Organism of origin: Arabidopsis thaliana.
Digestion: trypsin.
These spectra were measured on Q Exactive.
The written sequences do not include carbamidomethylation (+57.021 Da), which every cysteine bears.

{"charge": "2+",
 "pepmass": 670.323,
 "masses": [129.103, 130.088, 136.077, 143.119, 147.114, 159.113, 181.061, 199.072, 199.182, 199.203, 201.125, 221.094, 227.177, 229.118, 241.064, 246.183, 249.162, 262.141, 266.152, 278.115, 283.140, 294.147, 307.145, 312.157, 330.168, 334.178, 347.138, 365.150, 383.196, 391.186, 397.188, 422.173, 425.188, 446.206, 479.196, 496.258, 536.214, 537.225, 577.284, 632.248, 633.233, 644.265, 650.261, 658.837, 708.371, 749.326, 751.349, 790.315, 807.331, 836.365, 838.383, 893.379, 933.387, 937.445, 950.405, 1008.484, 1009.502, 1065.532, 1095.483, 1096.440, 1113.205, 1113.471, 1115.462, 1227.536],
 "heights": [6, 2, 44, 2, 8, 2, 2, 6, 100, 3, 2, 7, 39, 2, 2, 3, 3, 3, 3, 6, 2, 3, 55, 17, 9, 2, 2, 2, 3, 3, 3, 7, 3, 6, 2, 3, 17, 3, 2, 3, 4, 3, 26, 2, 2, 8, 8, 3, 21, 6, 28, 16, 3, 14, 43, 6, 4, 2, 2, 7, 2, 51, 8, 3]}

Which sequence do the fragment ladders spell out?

The precursor at m/z 670.323, charge 2+, has a neutral mass of 1338.631 Da.

The y series goes from the C-terminus, and its starting value is water plus a proton (19.018):
y1 147.114: +128.096 = K
y2 307.145: +160.031 = C(+57.02)
y3 422.173: +115.028 = perhaps D
y4 479.196: +57.023 = G
y5 536.214: +57.018 = G
y6 650.261: +114.047 = N
y7 749.326: +99.065 = V
y8 836.365: +87.039 = S
y9 893.379: +57.014 = G
y10 950.405: +57.026 = G
y11 1113.471: +163.066 = Y
Going from the last y ion to the whole peptide (MH+): 226.17 = perhaps L/I + L/I

Combined: (226.17 Da)YGGSVNGG(115.028 Da)CK. These steps give only the mass of each gap.

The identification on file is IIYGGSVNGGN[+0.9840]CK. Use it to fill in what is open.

226.17 = II (calculated 226.168)
115.028 = N[+0.9840] (calculated 115.027)
Total: 1338.624 Da calculated, 1338.631 Da from the precursor.

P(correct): 99%
Ions assigned:
- 129.103: y1-H2O
- 130.088: y1-NH3
- 136.077: Imm-Y
- 147.114: y1
- 199.182: a2
- 221.094: int YG
- 227.177: b2
- 278.115: int YGG
- 307.145: y2
- 334.178: int IYG
- 365.150: int YGGS
- 422.173: y3
- 479.196: y4
- 536.214: y5
- 633.233: y6-NH3
- 650.261: y6
- 749.326: y7
- 836.365: y8
- 893.379: y9
- 933.387: y10-NH3
- 950.405: y10
- 1096.440: y11-NH3
- 1113.471: y11